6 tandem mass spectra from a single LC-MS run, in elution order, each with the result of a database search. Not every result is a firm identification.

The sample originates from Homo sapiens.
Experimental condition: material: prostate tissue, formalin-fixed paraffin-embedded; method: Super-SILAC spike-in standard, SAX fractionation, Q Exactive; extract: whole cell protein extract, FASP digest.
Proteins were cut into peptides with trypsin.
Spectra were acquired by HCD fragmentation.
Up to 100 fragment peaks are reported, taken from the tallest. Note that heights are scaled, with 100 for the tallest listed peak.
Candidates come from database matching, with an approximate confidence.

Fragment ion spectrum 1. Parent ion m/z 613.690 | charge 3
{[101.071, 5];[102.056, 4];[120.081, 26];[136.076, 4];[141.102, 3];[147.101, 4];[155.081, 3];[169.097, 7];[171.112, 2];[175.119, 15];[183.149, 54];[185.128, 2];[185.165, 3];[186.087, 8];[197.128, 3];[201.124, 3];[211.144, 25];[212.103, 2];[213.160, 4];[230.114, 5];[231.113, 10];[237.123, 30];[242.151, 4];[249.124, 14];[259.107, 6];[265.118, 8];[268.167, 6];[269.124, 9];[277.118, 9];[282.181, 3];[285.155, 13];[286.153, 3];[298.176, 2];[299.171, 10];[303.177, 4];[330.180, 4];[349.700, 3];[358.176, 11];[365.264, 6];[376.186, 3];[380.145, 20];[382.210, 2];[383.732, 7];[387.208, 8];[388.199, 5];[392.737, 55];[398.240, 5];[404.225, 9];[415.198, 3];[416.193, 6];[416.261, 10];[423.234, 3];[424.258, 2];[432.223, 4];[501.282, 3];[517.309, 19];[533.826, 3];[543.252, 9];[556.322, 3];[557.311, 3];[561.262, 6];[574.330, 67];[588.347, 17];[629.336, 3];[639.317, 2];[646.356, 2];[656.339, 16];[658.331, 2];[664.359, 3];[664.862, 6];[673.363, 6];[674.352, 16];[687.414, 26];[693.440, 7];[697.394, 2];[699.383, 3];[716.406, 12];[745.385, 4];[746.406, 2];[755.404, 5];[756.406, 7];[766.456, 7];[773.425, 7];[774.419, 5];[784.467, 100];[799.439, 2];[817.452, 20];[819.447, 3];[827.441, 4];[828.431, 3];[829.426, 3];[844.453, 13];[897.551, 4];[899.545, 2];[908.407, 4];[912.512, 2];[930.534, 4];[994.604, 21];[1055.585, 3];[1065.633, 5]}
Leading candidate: EFVGQLVAPLPLGTGALR via the M+1 peak
Certainty: 90%
Mods: none; Theoretical neutral mass: 1837.0462 Da; Bonds covered: 13 of 17; Protein: von Willebrand factor A domain-containing protein 1 (VWA1, Q6PCB0); Order not shown by the fragments: E1-F2, G4-Q5, G15-L17
What each peak is:
| m/z | ion |
|---|---|
| 101.071 | Imm-Q |
| 102.056 | a1 |
| 120.081 | Imm-F |
| 141.102 | int(AP-CO) |
| 169.097 | int(AP) |
| 171.112 | int(VA) |
| 175.119 | y1 |
| 183.149 | int(PL-CO) |
| 185.128 | int(AL) |
| 185.165 | int(LV-CO) |
| 186.087 | int(GQ) |
| 211.144 | int(PL) |
| 212.103 | int(TGA-H2O) |
| 213.160 | int(LV) |
| 230.114 | int(TGA) |
| 242.151 | int(QL) |
| 249.124 | a2 |
| 259.107 | b2-H2O |
| 268.167 | int(VAP) |
| 277.118 | b2 |
| 282.181 | int(APL) |
| 285.155 | int(VGQ) |
| 299.171 | int(GQL) |
| 358.176 | b3-H2O |
| 376.186 | b3 |
| 383.732 | y8-H2O²⁺ |
| 392.737 | y8²⁺ |
| 398.240 | int(VGQL) |
| 415.198 | b4-H2O |
| 416.261 | y4 |
| 432.223 | int(FVGQ) |
| 517.309 | y5 |
| 543.252 | b5-H2O |
| 556.322 | y6-H2O |
| 561.262 | b5 |
| 574.330 | y6 |
| 646.356 | a6 |
| 656.339 | b6-H2O |
| 674.352 | b6 |
| 687.414 | y7 |
| 755.404 | b7-H2O |
| 756.406 | b7-H2O isotope |
| 766.456 | y8-H2O |
| 773.425 | b7 |
| 784.467 | y8 |
| 844.453 | b8 |
| 897.551 | y9 |
| 994.604 | y10 |
| 1065.633 | y11 |

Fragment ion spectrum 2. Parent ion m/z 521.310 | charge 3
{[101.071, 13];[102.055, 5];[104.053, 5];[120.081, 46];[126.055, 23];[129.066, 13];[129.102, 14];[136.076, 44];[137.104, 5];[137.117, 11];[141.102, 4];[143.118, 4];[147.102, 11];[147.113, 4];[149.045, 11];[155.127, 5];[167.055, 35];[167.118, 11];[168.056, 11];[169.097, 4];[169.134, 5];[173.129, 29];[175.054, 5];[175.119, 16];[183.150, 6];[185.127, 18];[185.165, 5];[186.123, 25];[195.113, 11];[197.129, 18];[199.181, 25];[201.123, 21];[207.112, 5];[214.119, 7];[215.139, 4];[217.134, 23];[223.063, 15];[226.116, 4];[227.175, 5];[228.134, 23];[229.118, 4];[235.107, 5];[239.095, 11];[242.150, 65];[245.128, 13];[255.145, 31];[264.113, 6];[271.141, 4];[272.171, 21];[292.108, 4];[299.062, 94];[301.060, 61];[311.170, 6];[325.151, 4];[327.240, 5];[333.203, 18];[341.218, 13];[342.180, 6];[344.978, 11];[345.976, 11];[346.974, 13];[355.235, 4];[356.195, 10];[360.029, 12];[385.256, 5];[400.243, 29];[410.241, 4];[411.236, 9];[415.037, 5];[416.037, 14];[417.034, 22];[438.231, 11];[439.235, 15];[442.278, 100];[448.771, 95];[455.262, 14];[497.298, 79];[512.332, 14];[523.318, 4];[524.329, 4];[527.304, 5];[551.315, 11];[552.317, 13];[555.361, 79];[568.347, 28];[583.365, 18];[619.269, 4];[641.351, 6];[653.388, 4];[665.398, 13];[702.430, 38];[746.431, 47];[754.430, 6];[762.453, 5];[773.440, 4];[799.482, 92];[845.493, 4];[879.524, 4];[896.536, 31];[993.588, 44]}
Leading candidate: GALINVPPPFLGLPR via the M+1 peak
Certainty: 85%
Mods: none; Theoretical neutral mass: 1559.9188 Da; Bonds covered: 12 of 14; Protein: Valine--tRNA ligase (VARS1, P26640); Order not shown by the fragments: G1-A2, N5-V6
What each peak is:
| m/z | ion |
|---|---|
| 101.071 | a2 |
| 120.081 | Imm-F |
| 129.066 | b2 |
| 167.118 | int(PP-CO) |
| 169.134 | int(VP-CO) |
| 175.119 | y1 |
| 185.127 | int(AL) |
| 186.123 | int(NV-CO) |
| 195.113 | int(PP) |
| 197.129 | int(VP) |
| 199.181 | int(LI-CO) |
| 214.119 | int(NV) |
| 217.134 | int(PF-CO) |
| 227.175 | int(LI) |
| 228.134 | int(IN) |
| 242.150 | b3 |
| 245.128 | int(PF) |
| 255.145 | y2-NH3 |
| 272.171 | y2 |
| 311.170 | int(NVP) |
| 327.240 | a4 |
| 341.218 | int(LIN) |
| 342.180 | int(PPF) |
| 355.235 | b4 |
| 385.256 | y3 |
| 400.243 | y7²⁺ |
| 439.235 | int(PPPF) |
| 442.278 | y4 |
| 448.771 | y8²⁺ |
| 455.262 | int(PPFL) |
| 497.298 | y9²⁺ |
| 551.315 | b6-NH3 |
| 552.317 | int(PPPFL) |
| 555.361 | y5 |
| 568.347 | b6 |
| 665.398 | b7 |
| 702.430 | y6 |
| 762.453 | b8 |
| 799.482 | y7 |
| 896.536 | y8 |
| 993.588 | y9 |

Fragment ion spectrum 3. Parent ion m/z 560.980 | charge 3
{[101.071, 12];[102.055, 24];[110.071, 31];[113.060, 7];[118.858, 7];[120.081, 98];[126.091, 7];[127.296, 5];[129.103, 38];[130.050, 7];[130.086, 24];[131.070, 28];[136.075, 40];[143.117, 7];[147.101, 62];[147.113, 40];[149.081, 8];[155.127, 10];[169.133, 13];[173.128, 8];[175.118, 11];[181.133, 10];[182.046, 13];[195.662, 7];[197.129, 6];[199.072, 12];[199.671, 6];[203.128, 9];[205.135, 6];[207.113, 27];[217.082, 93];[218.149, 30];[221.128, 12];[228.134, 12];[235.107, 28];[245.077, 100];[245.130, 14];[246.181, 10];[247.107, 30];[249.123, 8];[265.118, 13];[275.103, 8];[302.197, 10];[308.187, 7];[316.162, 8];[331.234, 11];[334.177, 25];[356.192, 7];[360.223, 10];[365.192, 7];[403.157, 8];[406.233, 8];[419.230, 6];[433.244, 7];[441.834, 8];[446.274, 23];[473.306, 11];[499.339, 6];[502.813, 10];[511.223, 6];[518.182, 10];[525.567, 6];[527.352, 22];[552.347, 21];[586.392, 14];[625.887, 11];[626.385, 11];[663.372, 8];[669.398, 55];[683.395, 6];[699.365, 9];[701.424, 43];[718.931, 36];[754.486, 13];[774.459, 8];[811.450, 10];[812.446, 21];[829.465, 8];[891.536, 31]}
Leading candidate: N(+0.98)EVSFVIHNLPVLAK
Certainty: 99%
Mods: deamidation on N1; Theoretical neutral mass: 1679.9247 Da; Bonds covered: 11 of 14; Protein: Selenide, water dikinase 1 (SEPHS1, P49903); Order not shown by the fragments: N1-E2, N9-L10, P11-V12
What each peak is:
| m/z | ion |
|---|---|
| 102.055 | Imm-E |
| 110.071 | Imm-H |
| 120.081 | Imm-F |
| 129.103 | y1-H2O |
| 130.086 | y1-NH3 |
| 147.113 | y1 |
| 169.133 | int(PV-CO) |
| 197.129 | int(PV) |
| 207.113 | int(SF-CO) |
| 217.082 | a2 |
| 218.149 | y2 |
| 228.134 | int(NL) |
| 235.107 | int(SF) |
| 245.077 | b2 |
| 316.162 | int(VSF-H2O) |
| 331.234 | y3 |
| 334.177 | int(VSF) |
| 365.192 | int(IHN) |
| 433.244 | int(VSFV) |
| 446.274 | y8²⁺ |
| 502.813 | y9²⁺ |
| 527.352 | y5 |
| 552.347 | y10²⁺ |
| 625.887 | y11²⁺ |
| 626.385 | y11²⁺ isotope |
| 669.398 | y12²⁺ |
| 718.931 | y13²⁺ |
| 754.486 | y7 |
| 774.459 | y14-H2O²⁺ |
| 891.536 | y8 |

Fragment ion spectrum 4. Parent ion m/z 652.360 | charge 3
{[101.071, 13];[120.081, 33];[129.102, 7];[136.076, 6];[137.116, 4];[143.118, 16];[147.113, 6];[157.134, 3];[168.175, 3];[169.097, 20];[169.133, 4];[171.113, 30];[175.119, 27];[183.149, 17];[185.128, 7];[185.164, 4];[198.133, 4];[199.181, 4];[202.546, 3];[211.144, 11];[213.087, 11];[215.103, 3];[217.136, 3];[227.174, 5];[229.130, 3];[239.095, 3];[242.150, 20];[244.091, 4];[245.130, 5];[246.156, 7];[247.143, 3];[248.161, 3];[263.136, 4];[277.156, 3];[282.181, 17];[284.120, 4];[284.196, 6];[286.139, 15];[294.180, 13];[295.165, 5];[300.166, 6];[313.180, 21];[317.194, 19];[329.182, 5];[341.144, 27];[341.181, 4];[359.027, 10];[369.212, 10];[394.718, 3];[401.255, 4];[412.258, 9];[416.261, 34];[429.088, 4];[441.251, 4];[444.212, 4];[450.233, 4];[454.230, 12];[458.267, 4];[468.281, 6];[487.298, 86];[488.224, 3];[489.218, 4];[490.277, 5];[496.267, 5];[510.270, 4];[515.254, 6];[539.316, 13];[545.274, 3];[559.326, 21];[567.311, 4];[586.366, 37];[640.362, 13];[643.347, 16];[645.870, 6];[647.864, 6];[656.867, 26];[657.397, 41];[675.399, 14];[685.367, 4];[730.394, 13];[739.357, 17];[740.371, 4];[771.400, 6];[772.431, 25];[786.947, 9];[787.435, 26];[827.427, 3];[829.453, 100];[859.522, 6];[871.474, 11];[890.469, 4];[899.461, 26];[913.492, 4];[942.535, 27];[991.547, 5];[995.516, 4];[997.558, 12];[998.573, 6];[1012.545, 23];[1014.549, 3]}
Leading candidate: VALQFPDQLLGDAVAVAAR via the M+1 peak
Certainty: 90%
Mods: none; Theoretical neutral mass: 1953.0684 Da; Bonds covered: 16 of 18; Protein: 2-(3-amino-3-carboxypropyl)histidine synthase subunit 2 (DPH2, Q9BQC3); Order not shown by the fragments: V1-A2, P6-D7
What each peak is:
| m/z | ion |
|---|---|
| 101.071 | Imm-Q |
| 120.081 | Imm-F |
| 143.118 | a2 |
| 157.134 | int(AL-CO) |
| 171.113 | b2 |
| 175.119 | y1 |
| 185.128 | int(AL) |
| 199.181 | int(LL-CO) |
| 213.087 | int(PD) |
| 227.174 | int(LL) |
| 229.130 | y2-NH3 |
| 242.150 | int(LQ) |
| 244.091 | int(DQ) |
| 245.130 | int(FP) |
| 246.156 | y2 |
| 284.196 | b3 |
| 286.139 | int(LGD) |
| 300.166 | y3-NH3 |
| 317.194 | y3 |
| 341.144 | int(PDQ) |
| 412.258 | b4 |
| 416.261 | y4 |
| 454.230 | int(PDQL) |
| 487.298 | y5 |
| 559.326 | b5 |
| 567.311 | int(PDQLL) |
| 586.366 | y6 |
| 657.397 | y7 |
| 771.400 | b7 |
| 772.431 | y8 |
| 827.427 | y16-NH3²⁺ |
| 829.453 | y9 |
| 899.461 | b8 |
| 942.535 | y10 |
| 995.516 | b9-NH3 |
| 1012.545 | b9 |

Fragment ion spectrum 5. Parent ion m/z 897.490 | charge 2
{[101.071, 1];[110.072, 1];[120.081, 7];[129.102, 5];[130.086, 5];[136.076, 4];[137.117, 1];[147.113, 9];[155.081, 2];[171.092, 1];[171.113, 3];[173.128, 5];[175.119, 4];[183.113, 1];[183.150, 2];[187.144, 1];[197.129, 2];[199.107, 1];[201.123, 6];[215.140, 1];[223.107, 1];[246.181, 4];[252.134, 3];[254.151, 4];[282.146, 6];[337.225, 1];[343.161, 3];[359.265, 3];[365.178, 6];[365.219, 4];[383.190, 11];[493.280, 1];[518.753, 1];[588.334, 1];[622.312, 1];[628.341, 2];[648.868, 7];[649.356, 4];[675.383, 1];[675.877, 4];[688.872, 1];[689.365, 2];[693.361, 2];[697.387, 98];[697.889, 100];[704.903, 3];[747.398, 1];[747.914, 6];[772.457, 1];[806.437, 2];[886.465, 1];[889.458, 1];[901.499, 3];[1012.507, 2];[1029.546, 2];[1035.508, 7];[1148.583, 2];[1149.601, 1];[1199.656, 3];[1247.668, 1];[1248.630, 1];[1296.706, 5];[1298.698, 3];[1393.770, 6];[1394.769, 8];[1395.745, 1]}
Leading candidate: Q(+0.98)AVTPPGLQEAINDLVK
Certainty: 60%
Could also be: QAVTPPGLQEAINDLVK via the M+1 peak (confidence 35%)
Either deamidation, or the instrument picked a heavier isotope.
Protein: Phosphoacetylglucosamine mutase (PGM3, O95394)
What each peak is under the best match:
| m/z | ion |
|---|---|
| 101.071 | Imm-Q |
| 129.102 | y1-H2O |
| 130.086 | y1-NH3 |
| 147.113 | y1 |
| 155.081 | int(PG) |
| 171.113 | int(AV) |
| 173.128 | int(VT-CO) |
| 183.113 | int(VT-H2O) |
| 199.107 | int(TP) |
| 201.123 | int(VT) |
| 246.181 | y2 |
| 252.134 | int(PPG) |
| 282.146 | b3-H2O |
| 343.161 | int(IND) |
| 359.265 | y3 |
| 365.219 | int(PPGL) |
| 383.190 | b4-H2O |
| 493.280 | int(PPGLQ) |
| 588.334 | y5 |
| 648.868 | y12²⁺ |
| 688.872 | y13-NH3²⁺ |
| 697.387 | y13²⁺ |
| 697.889 | y13²⁺ isotope |
| 747.398 | b8-H2O |
| 747.914 | y14²⁺ |
| 772.457 | y7 |
| 901.499 | y8 |
| 1029.546 | y9 |
| 1199.656 | y11 |
| 1296.706 | y12 |
| 1393.770 | y13 |
| 1394.769 | y13 isotope |

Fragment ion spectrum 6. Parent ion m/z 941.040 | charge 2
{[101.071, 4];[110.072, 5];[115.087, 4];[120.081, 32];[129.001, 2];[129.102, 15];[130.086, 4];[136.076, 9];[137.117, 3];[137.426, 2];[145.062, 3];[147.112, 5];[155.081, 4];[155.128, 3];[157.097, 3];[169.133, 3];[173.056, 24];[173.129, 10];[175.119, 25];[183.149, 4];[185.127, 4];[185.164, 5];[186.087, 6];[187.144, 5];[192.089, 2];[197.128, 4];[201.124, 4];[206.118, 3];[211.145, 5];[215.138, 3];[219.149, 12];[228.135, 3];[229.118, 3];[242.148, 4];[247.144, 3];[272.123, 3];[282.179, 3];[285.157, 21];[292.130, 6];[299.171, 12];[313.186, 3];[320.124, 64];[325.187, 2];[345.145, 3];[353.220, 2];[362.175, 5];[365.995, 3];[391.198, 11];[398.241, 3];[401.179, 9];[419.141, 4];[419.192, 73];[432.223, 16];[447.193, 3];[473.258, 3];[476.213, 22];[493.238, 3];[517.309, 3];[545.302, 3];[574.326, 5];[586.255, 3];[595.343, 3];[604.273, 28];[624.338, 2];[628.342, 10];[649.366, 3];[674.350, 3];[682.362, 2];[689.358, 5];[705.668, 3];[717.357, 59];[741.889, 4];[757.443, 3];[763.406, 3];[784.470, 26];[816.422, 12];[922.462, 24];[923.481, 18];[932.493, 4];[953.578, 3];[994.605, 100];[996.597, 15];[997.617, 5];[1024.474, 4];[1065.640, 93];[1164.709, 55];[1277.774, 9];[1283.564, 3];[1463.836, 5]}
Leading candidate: (+43.01)-EFVGQLVAPLPLGTGALR
Certainty: 90%
Mods: carbamylation on the N-terminus; Theoretical neutral mass: 1880.0520 Da; Bonds covered: 12 of 17; Protein: von Willebrand factor A domain-containing protein 1 (VWA1, Q6PCB0); Order not shown by the fragments: P9-L10, P11-L12, T14-L17
What each peak is:
| m/z | ion |
|---|---|
| 101.071 | Imm-Q |
| 120.081 | Imm-F |
| 129.102 | int(VG-CO) |
| 145.062 | a1 |
| 157.097 | int(VG) |
| 173.056 | b1 |
| 175.119 | y1 |
| 183.149 | int(PL-CO) |
| 185.127 | int(AL) |
| 186.087 | int(GQ) |
| 211.145 | int(PL) |
| 219.149 | int(FV-CO) |
| 242.148 | int(QL) |
| 247.144 | int(FV) |
| 282.179 | int(APL) |
| 285.157 | int(VGQ) |
| 292.130 | a2 |
| 299.171 | int(GQL) |
| 320.124 | b2 |
| 391.198 | a3 |
| 398.241 | int(VGQL) |
| 401.179 | b3-H2O |
| 419.192 | b3 |
| 432.223 | int(FVGQ) |
| 476.213 | b4 |
| 517.309 | y5 |
| 574.326 | y6 |
| 604.273 | b5 |
| 689.358 | a6 |
| 717.357 | b6 |
| 784.470 | y8 |
| 816.422 | b7 |
| 994.605 | y10 |
| 1065.640 | y11 |
| 1164.709 | y12 |